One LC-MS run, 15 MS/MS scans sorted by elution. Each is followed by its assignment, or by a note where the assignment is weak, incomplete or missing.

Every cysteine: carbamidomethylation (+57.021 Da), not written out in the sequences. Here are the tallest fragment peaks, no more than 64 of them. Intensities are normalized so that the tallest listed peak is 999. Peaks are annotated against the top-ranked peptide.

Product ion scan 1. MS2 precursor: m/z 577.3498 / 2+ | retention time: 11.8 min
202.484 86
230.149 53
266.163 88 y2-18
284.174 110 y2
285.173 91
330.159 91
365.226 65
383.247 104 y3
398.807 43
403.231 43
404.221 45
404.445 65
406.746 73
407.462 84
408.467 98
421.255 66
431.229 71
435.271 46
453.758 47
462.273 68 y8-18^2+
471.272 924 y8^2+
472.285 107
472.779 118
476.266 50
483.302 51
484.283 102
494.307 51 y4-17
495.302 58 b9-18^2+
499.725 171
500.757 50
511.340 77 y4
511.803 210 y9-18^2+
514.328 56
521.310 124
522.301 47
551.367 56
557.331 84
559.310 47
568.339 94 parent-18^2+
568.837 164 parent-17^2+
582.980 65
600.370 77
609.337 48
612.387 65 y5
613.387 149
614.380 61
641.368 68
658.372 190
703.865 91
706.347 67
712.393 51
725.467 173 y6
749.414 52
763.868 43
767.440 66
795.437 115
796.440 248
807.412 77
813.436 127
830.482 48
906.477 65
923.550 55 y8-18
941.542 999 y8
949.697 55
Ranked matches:
#1 IVTDLTKVHK: toss-up
#2 LVTDLTKVHK: toss-up

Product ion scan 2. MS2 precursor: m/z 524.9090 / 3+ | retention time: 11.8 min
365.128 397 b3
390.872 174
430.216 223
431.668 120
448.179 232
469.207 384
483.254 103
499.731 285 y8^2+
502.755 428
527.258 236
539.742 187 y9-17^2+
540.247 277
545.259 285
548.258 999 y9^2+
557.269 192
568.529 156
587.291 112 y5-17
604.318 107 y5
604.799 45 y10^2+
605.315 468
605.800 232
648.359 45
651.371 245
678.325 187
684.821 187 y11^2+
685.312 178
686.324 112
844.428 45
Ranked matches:
#1 GFCLPPHCSRGER: very likely

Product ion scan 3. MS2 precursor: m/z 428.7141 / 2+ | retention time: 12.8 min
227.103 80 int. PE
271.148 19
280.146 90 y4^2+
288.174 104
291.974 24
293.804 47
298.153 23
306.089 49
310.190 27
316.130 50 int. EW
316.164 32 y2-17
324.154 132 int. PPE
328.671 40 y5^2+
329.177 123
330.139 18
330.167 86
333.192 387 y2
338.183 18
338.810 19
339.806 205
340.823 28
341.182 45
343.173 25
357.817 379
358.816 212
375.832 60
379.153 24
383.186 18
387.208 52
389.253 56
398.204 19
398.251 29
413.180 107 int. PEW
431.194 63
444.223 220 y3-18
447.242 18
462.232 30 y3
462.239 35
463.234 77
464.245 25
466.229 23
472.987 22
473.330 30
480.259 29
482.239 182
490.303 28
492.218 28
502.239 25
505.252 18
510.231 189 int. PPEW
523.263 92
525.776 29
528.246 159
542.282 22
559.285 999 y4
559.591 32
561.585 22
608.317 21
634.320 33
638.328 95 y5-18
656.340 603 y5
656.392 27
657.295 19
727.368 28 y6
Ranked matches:
#1 EAPPEWK: near certain

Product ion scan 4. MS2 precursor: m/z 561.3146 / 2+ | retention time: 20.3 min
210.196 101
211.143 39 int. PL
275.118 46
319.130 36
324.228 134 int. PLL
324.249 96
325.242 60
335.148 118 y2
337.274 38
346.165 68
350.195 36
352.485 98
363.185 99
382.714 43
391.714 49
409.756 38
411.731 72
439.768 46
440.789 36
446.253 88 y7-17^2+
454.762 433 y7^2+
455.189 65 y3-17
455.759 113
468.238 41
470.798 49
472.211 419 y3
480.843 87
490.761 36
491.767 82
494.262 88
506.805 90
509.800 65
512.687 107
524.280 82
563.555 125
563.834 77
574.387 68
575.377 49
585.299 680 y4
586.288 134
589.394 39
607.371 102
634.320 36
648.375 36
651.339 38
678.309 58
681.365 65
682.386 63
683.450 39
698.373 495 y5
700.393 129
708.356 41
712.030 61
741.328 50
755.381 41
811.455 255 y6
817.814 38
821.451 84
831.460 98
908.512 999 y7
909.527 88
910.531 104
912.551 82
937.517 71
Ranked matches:
#1 NVPLLIHCR: near certain

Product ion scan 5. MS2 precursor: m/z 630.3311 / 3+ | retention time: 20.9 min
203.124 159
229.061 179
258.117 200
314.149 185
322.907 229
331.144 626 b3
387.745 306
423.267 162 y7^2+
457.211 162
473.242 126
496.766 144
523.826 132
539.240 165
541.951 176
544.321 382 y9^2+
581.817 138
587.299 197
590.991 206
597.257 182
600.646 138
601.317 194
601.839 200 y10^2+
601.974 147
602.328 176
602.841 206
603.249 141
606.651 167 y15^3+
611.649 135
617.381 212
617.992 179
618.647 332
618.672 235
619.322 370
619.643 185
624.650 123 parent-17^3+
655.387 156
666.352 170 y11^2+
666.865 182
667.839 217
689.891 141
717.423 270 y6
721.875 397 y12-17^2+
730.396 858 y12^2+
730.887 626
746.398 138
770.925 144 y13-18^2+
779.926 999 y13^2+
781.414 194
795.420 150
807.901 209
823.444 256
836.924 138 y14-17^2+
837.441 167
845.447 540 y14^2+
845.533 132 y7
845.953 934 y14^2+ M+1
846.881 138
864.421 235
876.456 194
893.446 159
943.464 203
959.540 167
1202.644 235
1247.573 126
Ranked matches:
#1 AQMVQEDLEKTRAELK: near certain

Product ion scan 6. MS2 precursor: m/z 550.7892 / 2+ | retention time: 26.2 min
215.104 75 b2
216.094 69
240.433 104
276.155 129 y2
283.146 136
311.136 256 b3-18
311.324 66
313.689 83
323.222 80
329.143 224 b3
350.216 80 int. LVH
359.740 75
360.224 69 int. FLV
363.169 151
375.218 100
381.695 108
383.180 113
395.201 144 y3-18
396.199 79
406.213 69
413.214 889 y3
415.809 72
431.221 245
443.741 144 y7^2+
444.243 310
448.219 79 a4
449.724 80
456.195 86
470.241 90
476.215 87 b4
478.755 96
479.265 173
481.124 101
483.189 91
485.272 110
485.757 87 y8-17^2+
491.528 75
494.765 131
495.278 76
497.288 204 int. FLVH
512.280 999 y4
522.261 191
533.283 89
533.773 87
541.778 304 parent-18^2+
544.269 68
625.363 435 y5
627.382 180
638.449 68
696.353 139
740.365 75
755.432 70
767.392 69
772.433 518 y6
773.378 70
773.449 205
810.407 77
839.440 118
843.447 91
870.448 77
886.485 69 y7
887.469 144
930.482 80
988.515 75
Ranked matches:
#1 (+42.01)-ATNFLVHEK: near certain

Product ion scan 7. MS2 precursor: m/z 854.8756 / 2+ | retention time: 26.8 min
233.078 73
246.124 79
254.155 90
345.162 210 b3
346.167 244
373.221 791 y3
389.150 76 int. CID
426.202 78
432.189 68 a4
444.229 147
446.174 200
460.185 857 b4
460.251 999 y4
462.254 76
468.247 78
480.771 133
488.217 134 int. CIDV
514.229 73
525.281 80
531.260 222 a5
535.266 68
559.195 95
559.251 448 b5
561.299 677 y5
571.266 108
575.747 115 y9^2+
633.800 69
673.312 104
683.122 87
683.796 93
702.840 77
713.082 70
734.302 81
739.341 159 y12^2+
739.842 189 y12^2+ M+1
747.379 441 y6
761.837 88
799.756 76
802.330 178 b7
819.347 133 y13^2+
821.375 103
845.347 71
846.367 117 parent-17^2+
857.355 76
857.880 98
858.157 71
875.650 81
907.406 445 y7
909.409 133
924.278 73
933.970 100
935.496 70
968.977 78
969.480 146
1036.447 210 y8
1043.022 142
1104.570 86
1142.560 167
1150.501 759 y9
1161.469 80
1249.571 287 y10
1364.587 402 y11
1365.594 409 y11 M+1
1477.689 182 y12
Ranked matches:
#1 ACIDVNECWTSPTR: near certain

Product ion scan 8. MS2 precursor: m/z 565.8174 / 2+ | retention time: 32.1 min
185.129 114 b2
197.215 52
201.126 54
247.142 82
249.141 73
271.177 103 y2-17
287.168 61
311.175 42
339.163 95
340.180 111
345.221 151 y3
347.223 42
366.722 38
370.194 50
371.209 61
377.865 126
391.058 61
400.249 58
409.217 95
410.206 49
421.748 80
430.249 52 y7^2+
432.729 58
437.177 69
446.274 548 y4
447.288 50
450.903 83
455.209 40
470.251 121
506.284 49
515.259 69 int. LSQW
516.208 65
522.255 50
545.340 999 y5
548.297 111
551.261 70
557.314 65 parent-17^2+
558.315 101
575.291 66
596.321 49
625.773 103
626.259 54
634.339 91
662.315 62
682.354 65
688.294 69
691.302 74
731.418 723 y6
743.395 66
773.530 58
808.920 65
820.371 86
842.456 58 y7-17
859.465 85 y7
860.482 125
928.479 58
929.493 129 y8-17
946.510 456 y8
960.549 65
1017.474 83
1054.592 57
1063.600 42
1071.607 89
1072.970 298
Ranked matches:
#1 ALSQWVTGIR: near certain

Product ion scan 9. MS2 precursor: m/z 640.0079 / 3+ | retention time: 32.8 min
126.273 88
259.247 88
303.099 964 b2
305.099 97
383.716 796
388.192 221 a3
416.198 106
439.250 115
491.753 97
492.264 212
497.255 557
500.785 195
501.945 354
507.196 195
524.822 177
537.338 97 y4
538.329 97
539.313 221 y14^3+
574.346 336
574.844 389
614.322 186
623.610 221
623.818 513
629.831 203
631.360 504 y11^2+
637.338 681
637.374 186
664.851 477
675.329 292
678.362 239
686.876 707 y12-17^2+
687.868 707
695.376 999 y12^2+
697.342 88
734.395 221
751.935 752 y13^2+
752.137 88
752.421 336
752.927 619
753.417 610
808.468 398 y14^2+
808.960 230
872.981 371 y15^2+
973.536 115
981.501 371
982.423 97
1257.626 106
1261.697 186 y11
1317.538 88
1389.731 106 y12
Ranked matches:
#1 (+42.01)-MELIQDTSRPPAKYVK: very likely

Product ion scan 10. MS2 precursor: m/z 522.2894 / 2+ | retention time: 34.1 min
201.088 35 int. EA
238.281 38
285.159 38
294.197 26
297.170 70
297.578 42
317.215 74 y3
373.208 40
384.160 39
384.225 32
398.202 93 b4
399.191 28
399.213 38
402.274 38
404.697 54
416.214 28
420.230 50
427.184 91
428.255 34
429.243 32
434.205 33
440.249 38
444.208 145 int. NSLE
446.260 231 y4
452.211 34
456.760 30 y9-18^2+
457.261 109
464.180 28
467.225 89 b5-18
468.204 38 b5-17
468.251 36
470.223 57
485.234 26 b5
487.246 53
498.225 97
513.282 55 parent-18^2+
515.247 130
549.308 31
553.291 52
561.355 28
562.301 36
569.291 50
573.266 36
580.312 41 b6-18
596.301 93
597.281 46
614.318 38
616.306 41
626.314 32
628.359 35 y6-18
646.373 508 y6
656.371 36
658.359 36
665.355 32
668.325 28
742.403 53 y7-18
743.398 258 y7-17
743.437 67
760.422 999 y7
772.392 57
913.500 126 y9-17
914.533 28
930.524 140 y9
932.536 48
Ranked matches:
#1 (+42.01)-AGLNSLEAVK: near certain

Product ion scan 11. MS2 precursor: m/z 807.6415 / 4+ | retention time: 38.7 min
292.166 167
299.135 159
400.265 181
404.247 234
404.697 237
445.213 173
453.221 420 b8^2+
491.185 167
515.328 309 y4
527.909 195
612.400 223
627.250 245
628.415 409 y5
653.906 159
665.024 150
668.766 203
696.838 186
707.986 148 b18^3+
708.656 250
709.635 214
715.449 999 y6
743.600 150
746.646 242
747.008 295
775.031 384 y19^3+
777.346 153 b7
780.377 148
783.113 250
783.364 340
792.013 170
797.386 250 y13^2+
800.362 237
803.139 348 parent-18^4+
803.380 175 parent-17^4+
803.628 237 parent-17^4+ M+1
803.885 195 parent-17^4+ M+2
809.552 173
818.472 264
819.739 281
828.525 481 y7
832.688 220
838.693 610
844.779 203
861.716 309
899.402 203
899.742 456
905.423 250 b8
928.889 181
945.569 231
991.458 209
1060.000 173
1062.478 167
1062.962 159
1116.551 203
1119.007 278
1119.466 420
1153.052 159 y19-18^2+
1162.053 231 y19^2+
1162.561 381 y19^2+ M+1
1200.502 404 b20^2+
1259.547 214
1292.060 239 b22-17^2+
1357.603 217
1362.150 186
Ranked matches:
#1 VGTKCCAKPESERMPCTEDYLSLILNR: very likely

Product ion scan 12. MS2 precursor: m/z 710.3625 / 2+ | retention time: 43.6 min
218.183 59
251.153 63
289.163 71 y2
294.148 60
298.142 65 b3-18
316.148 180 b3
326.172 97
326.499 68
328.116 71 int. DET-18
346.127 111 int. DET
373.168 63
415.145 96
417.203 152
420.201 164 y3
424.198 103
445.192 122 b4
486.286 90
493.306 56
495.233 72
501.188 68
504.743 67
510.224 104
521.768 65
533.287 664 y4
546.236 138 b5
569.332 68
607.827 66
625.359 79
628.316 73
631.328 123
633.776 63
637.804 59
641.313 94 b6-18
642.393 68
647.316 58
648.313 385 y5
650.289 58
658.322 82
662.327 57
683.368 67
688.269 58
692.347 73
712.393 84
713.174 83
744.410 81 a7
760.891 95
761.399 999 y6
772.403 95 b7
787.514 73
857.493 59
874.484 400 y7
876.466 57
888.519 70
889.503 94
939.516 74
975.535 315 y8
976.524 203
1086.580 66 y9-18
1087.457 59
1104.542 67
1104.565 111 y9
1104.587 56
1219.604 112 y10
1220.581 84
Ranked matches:
#1 LSDETLLDIMNR: near certain

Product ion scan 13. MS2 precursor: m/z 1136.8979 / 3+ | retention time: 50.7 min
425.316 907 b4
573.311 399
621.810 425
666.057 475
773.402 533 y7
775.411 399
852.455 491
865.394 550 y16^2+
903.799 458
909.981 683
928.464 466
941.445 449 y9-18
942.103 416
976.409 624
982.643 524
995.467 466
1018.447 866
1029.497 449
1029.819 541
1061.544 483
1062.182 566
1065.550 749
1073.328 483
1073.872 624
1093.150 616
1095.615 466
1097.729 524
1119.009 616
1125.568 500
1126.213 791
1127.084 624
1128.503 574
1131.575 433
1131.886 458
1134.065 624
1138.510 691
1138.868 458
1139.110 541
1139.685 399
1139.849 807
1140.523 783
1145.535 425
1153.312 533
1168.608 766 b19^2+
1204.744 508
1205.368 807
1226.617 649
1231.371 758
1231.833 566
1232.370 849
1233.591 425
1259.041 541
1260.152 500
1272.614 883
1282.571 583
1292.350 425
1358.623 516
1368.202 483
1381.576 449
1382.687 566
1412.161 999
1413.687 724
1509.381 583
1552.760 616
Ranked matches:
#1 LLVVYPWTQRFFEHFGDLSNADAVMNNPK: toss-up

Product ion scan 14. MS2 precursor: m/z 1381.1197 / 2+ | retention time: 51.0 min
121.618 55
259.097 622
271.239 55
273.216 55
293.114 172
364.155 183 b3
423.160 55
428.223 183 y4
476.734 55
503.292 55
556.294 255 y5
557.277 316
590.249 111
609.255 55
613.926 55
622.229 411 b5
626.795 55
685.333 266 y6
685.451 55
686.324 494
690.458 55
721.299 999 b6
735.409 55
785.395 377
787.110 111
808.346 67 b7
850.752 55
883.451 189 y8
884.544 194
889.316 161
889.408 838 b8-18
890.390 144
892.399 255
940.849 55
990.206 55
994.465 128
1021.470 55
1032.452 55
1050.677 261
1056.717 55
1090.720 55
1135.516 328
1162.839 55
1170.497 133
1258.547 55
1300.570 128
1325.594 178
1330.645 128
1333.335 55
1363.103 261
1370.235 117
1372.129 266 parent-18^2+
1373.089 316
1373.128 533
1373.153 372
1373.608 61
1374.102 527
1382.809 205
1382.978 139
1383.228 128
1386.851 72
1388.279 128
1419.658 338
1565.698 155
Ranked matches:
#1 (+42.01)-ASYEEVSVSGYEEFMQVVEQHSGK: very likely

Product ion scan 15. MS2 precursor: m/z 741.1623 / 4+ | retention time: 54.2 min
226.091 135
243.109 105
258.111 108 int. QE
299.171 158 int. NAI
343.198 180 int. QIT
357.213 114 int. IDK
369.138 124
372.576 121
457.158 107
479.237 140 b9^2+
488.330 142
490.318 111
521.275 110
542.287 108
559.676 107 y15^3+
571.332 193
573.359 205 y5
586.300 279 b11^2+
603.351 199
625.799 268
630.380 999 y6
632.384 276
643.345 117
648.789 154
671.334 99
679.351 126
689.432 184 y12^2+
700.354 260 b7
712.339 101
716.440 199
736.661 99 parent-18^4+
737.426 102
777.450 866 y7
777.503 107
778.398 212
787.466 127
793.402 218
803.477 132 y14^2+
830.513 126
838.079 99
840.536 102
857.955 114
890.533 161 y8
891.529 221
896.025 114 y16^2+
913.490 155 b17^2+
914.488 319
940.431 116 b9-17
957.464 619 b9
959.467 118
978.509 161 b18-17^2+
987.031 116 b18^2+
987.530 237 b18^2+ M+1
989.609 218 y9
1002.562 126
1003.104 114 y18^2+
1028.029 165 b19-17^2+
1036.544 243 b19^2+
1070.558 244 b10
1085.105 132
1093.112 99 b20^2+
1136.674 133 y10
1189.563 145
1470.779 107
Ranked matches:
#1 KLGGSQEEQITNAIDKLFVLFGAEILK: near certain

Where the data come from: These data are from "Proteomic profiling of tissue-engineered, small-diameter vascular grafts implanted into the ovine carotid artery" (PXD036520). Sampled organism(s): Ovis aries. Peptides were generated by digestion with trypsin. Acquisition instrument: timsTOF Pro.